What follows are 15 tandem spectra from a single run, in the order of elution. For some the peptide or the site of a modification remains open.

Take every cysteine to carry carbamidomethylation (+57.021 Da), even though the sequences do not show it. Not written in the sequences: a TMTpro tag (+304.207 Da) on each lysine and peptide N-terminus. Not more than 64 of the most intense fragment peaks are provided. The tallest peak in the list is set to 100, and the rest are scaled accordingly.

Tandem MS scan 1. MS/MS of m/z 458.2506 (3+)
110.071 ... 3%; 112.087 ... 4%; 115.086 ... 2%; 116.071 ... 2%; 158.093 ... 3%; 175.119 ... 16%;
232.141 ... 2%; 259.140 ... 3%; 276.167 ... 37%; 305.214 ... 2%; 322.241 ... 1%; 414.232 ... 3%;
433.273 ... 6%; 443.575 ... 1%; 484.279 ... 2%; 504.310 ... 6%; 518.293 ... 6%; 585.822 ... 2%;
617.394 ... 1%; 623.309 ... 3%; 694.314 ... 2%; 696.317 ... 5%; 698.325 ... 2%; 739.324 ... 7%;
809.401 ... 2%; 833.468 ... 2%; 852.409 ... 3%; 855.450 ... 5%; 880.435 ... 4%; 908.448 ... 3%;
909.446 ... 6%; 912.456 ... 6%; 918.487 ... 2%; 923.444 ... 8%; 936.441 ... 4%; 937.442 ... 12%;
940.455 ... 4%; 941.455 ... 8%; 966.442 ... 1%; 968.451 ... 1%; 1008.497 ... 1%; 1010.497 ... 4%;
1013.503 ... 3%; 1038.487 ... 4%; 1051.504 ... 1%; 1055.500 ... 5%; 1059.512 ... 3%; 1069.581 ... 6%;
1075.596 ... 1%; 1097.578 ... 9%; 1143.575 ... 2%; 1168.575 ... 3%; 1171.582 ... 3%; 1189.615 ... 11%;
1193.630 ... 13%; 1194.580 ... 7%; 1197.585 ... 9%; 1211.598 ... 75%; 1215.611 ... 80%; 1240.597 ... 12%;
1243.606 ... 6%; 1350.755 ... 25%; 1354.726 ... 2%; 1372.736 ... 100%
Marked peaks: y1 (175.12) | y2 (276.17) | y4 (518.29) | b1 (433.27) | b2 (504.31) | b3 (617.39) | b5 (855.45) | b7 (1097.58) | y1-NH3 (158.09) | y2-NH3 (259.14) | y6-NH3 (739.32) | y7-NH3 (852.41) | y8-NH3 (923.44) | a7 (1069.58) | precursor (1372.74) | immonium R-NH3 (112.09) | intact tag (305.21)
Proposed peptide: QALSEIETR with a sodium ion in place of a proton (+21.982 Da) (unlocalised), 90%

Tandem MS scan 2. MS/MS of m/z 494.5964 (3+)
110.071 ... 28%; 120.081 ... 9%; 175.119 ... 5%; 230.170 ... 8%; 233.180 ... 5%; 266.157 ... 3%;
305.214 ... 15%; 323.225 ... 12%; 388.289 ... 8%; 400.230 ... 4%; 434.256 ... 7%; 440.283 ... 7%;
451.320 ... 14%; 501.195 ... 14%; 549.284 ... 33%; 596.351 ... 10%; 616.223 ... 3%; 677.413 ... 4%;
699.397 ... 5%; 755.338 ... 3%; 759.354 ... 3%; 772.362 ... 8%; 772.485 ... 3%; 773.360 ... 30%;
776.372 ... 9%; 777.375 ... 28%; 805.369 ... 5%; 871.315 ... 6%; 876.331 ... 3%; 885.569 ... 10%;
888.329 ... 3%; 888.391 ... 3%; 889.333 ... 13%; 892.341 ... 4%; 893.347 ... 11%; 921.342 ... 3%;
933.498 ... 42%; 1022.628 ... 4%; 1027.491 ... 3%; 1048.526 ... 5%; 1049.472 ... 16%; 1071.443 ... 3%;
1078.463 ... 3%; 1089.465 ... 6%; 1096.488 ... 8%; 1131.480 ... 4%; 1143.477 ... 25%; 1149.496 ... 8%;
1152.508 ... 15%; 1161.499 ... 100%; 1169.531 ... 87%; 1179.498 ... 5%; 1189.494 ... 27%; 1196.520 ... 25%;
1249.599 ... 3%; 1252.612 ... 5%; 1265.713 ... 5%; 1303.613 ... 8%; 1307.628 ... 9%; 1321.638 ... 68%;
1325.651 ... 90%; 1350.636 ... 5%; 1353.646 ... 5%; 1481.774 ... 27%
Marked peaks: y1 (451.32) | y3 (699.40) | y5 (933.50) | y6 (1048.53) | b1 (434.26) | b2 (549.28) | precursor (1481.77) | immonium F (120.08) | intact tag (305.21)
Proposed peptide: EDFSPEK, carrying a sodium ion in place of a proton (+21.982 Da) at an undetermined site, 30%

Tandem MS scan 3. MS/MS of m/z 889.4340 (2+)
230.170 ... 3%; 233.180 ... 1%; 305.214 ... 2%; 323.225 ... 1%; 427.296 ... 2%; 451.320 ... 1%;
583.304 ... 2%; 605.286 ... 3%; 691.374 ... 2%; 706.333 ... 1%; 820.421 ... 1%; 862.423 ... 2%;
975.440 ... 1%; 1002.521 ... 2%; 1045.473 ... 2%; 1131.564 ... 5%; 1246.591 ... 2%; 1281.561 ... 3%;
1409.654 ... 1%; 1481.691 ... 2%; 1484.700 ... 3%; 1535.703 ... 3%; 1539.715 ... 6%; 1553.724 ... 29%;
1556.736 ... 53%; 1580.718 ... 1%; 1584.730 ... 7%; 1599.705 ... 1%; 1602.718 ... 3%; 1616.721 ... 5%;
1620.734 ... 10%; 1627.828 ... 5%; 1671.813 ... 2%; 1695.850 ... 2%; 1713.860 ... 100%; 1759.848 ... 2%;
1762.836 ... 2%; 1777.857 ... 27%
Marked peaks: y1 (451.32) | y4 (820.42) | b2 (583.30) | y6-CH4SO (1002.52) | y7-CH4SO (1131.56) | y8-CH4SO (1246.59) | b6-CH4SO (1045.47) | precursor (1777.86) | intact tag (305.21)
Proposed peptide: YDEM(+15.99)VESMK and a sodium ion in place of a proton (+21.982 Da), position not fixed by the fragments, 40%

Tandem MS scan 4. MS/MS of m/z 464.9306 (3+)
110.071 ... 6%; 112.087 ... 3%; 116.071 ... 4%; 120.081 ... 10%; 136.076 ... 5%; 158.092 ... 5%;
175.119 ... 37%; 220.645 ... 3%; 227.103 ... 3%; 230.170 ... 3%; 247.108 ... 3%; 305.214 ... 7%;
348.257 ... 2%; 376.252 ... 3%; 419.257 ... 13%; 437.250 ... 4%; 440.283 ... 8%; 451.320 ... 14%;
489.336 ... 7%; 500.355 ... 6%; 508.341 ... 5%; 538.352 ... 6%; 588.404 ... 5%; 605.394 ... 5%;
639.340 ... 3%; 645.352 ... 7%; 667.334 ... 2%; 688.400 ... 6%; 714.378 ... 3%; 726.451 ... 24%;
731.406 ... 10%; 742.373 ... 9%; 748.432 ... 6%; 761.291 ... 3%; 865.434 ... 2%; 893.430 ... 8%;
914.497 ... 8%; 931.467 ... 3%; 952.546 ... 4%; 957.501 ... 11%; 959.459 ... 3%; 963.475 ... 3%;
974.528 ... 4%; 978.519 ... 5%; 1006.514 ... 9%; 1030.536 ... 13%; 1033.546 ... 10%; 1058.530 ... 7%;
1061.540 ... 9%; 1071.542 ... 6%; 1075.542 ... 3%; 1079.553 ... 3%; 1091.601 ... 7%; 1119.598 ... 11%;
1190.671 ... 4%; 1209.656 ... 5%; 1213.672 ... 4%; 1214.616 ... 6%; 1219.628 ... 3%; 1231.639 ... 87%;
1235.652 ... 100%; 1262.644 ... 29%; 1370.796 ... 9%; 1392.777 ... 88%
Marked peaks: y1 (175.12) | y4 (500.36) | y6 (726.45) | y8 (974.53) | b1 (419.26) | b3 (667.33) | b5 (893.43) | b6 (1006.51) | b7 (1119.60) | y1-NH3 (158.09) | y8-NH3 (957.50) | a3 (639.34) | a5 (865.43) | a6 (978.52) | a7 (1091.60) | precursor (1392.78) | immonium R-NH3 (112.09) | intact tag (305.21)
Proposed peptide: NPEPELLVR with a sodium ion in place of a proton (+21.982 Da) (unlocalised), 90%

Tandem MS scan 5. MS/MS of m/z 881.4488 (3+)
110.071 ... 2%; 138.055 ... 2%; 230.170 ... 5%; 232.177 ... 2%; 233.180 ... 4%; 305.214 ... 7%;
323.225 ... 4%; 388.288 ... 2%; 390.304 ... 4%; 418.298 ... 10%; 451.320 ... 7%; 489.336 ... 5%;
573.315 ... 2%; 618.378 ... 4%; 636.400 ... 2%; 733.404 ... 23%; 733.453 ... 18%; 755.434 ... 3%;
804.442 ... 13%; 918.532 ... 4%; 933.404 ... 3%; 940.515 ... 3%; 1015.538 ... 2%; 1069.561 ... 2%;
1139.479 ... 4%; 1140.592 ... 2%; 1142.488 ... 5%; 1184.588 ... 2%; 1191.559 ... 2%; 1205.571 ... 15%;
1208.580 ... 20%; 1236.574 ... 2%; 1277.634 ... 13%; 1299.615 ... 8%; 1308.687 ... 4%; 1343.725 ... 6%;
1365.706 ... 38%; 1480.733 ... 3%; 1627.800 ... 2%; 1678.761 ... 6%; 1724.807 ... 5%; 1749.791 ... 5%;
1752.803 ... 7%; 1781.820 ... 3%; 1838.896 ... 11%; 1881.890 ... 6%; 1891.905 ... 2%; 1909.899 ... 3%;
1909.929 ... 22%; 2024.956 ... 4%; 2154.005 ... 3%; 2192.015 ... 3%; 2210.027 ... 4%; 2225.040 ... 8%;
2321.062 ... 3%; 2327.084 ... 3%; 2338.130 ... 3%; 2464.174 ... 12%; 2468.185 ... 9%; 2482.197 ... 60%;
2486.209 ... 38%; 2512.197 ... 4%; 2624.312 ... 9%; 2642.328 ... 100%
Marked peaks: -
Proposed peptide: no peptide assigned

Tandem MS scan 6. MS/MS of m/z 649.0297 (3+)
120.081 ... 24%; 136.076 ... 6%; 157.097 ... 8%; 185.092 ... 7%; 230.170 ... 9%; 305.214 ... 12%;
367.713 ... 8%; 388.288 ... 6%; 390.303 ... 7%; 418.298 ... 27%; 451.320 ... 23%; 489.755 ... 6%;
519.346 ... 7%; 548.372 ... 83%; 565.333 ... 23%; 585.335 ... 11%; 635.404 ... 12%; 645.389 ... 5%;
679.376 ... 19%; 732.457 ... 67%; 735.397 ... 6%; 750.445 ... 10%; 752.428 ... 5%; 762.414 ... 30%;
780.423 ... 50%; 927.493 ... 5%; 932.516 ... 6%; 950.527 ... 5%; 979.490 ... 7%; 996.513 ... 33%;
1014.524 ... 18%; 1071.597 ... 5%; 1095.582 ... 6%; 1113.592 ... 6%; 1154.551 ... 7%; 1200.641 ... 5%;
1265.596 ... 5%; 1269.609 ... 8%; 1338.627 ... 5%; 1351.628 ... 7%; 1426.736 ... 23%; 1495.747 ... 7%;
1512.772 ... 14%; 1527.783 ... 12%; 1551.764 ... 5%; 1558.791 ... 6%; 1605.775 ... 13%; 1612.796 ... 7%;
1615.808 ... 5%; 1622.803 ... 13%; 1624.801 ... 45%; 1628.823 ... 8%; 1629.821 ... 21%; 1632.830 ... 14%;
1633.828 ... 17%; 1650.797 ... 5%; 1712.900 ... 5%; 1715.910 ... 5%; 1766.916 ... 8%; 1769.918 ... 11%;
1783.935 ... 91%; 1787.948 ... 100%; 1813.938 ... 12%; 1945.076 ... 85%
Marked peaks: y1 (451.32) | y6 (1071.60) | y7 (1200.64) | y9 (1426.74) | y10 (1527.78) | b1 (418.30) | b2 (519.35) | b7 (1154.55) | a1 (390.30) | precursor (1945.08) | intact tag (305.21)
Proposed peptide: LTPEEEEILNK, carrying a sodium ion in place of a proton (+21.982 Da) at an undetermined site, 40%

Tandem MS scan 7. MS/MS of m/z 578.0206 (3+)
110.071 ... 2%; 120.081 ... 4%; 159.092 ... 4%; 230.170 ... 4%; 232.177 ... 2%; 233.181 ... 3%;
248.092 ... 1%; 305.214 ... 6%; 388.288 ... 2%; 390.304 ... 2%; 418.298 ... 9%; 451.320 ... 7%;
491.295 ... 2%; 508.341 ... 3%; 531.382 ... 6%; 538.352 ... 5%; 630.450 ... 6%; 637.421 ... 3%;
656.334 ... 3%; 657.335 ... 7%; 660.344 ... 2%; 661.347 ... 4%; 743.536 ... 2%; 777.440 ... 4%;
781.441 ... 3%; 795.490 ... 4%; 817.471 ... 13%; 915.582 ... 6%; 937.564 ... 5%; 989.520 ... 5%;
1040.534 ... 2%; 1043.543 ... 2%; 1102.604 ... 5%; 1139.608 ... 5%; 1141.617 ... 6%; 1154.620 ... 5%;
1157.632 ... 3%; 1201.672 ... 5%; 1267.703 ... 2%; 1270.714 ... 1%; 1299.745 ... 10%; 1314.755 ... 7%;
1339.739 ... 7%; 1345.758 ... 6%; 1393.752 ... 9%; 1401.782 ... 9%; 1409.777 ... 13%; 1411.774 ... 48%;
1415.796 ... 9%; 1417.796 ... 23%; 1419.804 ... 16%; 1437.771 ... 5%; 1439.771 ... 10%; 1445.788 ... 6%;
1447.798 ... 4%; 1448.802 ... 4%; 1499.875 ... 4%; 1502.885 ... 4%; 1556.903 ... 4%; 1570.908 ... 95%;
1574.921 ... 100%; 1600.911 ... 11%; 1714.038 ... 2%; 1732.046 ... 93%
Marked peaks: y1 (451.32) | y2 (508.34) | y5 (795.49) | y7 (989.52) | y8 (1102.60) | y9 (1201.67) | y10 (1314.76) | b1 (418.30) | b2 (531.38) | b3 (630.45) | b4 (743.54) | b6 (937.56) | a1 (390.30) | precursor (1732.05) | intact tag (305.21)
Proposed peptide: LIVIGDSTVGK and a sodium ion in place of a proton (+21.982 Da), position not fixed by the fragments, 40%

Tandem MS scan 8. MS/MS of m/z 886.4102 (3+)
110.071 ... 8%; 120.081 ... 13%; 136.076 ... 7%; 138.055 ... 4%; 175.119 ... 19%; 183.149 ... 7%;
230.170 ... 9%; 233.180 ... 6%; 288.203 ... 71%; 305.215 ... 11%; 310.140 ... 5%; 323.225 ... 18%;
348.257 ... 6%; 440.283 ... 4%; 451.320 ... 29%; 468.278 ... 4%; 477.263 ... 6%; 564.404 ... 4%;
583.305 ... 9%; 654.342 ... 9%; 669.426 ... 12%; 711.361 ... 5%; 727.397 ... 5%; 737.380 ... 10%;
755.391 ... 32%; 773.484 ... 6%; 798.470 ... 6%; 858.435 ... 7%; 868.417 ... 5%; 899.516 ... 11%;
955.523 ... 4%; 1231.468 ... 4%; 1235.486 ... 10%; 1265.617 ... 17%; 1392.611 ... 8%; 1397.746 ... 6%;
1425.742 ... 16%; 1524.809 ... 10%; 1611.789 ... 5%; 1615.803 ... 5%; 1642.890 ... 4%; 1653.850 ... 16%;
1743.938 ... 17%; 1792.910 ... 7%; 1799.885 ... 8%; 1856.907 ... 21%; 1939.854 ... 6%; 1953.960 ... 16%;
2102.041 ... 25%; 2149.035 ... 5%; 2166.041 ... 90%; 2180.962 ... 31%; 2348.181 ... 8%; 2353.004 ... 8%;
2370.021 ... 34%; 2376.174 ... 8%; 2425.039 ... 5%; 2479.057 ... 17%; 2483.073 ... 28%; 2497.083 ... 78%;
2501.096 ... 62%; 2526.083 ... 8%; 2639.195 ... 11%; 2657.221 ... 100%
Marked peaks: -
Proposed peptide: no confident match

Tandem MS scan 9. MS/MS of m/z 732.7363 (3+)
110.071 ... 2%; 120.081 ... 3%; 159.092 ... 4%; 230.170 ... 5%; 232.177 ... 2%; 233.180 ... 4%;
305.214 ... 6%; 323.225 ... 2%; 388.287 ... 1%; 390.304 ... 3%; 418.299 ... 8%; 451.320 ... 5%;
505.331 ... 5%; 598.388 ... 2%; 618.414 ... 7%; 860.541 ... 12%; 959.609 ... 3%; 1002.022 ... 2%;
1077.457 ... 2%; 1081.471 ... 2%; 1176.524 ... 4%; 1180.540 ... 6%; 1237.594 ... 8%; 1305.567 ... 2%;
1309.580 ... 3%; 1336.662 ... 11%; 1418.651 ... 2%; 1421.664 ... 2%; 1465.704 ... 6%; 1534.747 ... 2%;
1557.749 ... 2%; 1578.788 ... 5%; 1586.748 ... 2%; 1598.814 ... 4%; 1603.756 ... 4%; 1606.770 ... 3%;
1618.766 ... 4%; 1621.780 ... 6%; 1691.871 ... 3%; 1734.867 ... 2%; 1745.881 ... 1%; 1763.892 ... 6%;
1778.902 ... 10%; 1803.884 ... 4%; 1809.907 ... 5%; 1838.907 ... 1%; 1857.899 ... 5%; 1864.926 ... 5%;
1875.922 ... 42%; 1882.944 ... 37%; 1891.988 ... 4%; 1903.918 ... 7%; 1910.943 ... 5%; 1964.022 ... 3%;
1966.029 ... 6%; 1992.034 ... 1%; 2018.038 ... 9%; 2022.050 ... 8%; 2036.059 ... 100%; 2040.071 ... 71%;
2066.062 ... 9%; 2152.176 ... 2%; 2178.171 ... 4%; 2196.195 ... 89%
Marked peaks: -
Proposed peptide: no peptide assigned

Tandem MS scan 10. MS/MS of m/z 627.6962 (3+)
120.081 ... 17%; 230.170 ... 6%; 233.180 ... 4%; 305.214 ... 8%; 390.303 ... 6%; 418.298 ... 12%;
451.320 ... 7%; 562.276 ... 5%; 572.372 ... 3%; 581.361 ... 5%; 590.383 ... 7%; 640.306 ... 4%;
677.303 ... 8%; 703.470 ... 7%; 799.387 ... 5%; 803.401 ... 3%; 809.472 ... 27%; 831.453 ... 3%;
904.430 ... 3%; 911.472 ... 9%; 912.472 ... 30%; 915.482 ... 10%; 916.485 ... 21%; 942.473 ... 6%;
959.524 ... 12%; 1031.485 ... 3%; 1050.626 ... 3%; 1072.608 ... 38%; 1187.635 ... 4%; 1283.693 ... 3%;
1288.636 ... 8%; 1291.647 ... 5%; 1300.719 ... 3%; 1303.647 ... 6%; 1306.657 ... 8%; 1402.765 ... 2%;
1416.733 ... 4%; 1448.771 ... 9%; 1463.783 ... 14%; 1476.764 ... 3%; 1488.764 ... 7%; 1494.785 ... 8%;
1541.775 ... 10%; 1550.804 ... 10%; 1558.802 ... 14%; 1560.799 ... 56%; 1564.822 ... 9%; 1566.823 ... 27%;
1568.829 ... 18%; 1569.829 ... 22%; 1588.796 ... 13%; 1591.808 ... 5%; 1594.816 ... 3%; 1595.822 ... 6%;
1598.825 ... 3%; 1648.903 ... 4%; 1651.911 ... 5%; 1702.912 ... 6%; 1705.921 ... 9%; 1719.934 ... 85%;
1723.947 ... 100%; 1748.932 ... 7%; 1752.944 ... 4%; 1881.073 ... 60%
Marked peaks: y1 (451.32) | y6 (1050.63) | y7 (1187.64) | y8 (1300.72) | y9 (1463.78) | b1 (418.30) | b2 (581.36) | b4 (831.45) | b8 (1283.69) | a1 (390.30) | precursor (1881.07) | immonium F (120.08) | intact tag (305.21)
Proposed peptide: IYLDLPQNFK with a sodium ion in place of a proton (+21.982 Da); the site is not settled, 35%

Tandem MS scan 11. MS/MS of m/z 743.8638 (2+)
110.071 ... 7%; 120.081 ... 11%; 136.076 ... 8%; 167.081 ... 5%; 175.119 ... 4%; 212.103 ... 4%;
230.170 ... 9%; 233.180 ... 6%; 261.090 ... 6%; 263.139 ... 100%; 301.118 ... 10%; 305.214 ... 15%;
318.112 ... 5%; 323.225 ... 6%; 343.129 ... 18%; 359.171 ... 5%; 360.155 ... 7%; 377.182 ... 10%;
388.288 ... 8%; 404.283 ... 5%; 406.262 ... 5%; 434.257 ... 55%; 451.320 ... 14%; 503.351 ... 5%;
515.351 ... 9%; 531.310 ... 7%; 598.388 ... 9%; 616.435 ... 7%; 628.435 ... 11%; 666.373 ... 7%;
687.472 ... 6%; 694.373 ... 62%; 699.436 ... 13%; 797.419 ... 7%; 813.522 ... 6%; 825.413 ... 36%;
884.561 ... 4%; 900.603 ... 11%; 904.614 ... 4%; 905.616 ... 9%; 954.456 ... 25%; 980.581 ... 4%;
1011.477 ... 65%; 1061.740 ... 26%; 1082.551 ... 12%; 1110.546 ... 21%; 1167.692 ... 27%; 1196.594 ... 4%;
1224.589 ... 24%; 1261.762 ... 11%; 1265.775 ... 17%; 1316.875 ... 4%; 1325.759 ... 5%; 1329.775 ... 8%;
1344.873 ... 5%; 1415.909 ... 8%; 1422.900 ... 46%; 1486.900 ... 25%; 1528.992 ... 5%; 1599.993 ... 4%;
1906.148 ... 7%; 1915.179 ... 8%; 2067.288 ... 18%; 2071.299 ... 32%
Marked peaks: y2 (263.14) | y3 (377.18) | b1 (434.26) | b2 (531.31) | b3 (694.37) | b4 (825.41) | b5 (954.46) | b6 (1011.48) | b7 (1110.55) | b8 (1224.59) | y3-H2O (359.17) | y3-NH3 (360.16) | a1 (406.26) | a3 (666.37) | a4 (797.42) | a7 (1082.55) | a8 (1196.59) | int NP (212.10) | int ME (261.09) | int MEG (318.11) | immonium F (120.08) | immonium Y (136.08) | intact tag (305.21)
Proposed peptide: EPYMEGVNPF, 99%

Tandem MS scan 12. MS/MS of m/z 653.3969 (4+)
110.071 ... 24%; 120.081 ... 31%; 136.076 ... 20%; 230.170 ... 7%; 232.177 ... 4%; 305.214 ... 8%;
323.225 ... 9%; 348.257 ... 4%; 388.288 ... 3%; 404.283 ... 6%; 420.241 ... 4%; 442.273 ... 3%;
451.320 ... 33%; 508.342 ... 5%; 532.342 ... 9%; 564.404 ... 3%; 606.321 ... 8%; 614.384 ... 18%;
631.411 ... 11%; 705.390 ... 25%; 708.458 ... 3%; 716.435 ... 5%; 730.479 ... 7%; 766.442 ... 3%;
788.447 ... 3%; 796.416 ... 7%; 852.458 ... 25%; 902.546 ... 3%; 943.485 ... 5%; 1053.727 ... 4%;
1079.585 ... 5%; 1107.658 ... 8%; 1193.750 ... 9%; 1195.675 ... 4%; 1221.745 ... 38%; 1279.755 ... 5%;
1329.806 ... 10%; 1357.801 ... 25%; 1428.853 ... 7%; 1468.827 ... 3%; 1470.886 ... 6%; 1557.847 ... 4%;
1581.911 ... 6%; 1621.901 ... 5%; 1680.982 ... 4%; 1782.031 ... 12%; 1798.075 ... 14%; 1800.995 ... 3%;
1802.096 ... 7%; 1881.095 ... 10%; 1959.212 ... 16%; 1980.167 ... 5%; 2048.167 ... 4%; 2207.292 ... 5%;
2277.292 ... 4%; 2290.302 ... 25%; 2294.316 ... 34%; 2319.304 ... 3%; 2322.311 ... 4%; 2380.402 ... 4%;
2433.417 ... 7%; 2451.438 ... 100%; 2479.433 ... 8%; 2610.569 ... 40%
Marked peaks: y1 (451.32) | y2 (508.34) | y4 (1053.73) | y7 (1468.83) | y8 (1581.91) | y9 (1680.98) | y10 (1782.03) | y11 (1881.10) | y12 (1980.17) | y14 (2207.29) | b1 (404.28) | b2 (532.34) | b3 (631.41) | b4 (730.48) | b11 (1557.85) | b3-NH3 (614.38) | precursor (2610.57) | immonium Y (136.08) | intact tag (305.21)
Proposed peptide: VQVVVTVLDYDKIGK with a sodium ion in place of a proton (+21.982 Da) (unlocalised), 60%; alternatively VQVVVTVLDYDKLGK with a sodium ion in place of a proton (+21.982 Da) (unlocalised), 30%

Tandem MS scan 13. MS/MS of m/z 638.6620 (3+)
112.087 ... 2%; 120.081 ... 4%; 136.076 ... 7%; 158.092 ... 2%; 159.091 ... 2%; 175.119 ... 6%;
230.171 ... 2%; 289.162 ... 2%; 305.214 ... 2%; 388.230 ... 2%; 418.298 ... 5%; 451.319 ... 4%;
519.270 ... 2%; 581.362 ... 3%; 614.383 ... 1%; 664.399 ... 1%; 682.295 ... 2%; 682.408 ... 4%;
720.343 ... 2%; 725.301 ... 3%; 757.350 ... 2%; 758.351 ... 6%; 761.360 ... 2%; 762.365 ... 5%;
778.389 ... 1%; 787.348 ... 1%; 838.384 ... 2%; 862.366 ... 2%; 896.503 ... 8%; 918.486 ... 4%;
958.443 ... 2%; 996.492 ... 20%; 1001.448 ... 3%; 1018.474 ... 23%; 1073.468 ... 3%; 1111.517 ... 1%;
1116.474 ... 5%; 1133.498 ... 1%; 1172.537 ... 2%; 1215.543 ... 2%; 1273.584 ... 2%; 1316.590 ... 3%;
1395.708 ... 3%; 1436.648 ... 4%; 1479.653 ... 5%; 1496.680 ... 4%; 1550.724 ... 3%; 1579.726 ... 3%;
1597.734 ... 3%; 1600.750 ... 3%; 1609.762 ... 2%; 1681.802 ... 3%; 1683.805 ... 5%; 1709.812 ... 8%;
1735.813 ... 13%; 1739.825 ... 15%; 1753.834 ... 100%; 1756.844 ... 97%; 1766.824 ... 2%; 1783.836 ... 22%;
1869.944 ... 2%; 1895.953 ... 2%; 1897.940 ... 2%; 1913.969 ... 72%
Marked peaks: y1 (175.12) | y3 (289.16) | y4 (388.23) | y5 (519.27) | y7 (720.34) | y9 (996.49) | y10 (1133.50) | y13 (1496.68) | b1 (418.30) | b2 (581.36) | b3 (682.41) | b5 (918.49) | b9 (1395.71) | y1-NH3 (158.09) | y10-NH3 (1116.47) | y11-NH3 (1215.54) | y12-NH3 (1316.59) | y13-NH3 (1479.65) | b3-H2O (664.40) | precursor (1913.97) | immonium R-NH3 (112.09) | immonium Y (136.08) | intact tag (305.21)
Proposed peptide: LYTVDYLSNMVGGR + a sodium ion in place of a proton (+21.982 Da) (site open), 90%

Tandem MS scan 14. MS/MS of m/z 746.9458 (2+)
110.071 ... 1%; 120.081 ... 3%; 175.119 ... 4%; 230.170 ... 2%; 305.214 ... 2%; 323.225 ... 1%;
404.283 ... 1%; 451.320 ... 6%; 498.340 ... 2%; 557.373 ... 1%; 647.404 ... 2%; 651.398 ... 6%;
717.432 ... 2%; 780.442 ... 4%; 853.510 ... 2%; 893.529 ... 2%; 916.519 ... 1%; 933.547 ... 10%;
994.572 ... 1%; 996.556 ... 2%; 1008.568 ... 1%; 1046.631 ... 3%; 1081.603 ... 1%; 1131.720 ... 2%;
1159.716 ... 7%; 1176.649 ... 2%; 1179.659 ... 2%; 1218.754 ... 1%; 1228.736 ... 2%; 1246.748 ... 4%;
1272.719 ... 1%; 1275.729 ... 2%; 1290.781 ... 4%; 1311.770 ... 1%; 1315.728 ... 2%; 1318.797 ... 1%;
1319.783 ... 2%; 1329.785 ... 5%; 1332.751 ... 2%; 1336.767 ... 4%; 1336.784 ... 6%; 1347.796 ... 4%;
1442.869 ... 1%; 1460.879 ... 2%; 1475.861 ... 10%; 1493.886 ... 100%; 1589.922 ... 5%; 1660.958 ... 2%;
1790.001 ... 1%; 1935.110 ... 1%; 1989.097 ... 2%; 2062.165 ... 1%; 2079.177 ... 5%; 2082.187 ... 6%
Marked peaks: -
Proposed peptide: none found

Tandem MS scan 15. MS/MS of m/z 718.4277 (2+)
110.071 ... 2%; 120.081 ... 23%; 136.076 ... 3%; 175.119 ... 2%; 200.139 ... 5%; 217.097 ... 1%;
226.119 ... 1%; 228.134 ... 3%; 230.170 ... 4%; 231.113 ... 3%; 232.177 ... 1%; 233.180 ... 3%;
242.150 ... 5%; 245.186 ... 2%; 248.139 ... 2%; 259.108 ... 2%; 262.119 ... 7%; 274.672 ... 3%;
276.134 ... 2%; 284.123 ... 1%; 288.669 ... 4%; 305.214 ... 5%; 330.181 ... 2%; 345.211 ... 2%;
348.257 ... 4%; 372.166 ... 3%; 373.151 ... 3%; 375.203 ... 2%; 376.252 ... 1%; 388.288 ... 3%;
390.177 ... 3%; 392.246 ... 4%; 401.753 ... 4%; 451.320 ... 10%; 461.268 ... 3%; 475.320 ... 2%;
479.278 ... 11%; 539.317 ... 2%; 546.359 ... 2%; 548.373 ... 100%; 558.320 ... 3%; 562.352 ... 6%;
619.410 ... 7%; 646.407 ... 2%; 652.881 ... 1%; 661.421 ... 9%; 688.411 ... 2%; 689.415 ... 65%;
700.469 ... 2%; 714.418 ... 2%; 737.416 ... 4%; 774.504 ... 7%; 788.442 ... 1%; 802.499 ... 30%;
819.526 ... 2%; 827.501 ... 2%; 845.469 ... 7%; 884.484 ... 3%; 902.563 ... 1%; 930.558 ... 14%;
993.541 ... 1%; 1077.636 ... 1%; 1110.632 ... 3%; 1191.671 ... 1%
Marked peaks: y2 (245.19) | b1 (392.25) | b2 (479.28) | b4 (689.42) | b5 (802.50) | b6 (930.56) | b8 (1191.67) | b2-H2O (461.27) | b3-H2O (558.32) | a4 (661.42) | a5 (774.50) | a6 (902.56) | int FNL (375.20) | int QFN (390.18) | immonium F (120.08) | intact tag (305.21)
Proposed peptide: SSPLIQFNLL, 99%

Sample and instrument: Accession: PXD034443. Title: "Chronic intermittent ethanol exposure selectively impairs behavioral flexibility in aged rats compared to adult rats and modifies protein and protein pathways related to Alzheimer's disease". The biological material was derived from Rattus norvegicus. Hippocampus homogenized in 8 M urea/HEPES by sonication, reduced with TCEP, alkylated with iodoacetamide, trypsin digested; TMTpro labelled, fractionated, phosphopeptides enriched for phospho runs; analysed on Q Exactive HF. Protease used: trypsin. Measured on Q Exactive HF.